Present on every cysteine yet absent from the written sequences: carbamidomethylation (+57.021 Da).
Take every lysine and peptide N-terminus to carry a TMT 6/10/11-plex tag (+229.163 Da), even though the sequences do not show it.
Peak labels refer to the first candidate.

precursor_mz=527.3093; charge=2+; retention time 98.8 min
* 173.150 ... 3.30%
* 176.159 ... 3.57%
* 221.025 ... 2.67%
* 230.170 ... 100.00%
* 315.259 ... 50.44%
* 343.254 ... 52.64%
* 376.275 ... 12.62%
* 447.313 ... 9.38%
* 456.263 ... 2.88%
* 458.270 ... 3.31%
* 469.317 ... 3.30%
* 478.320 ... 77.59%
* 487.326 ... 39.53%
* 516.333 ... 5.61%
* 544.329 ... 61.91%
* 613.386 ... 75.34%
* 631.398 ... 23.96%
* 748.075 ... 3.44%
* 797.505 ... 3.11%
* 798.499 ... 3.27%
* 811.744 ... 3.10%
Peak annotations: -
Putative peptide: no confident match

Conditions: Sample origin: Mus musculus. Proteins were proteolysed with trypsin. Method used for fragmentation: HCD.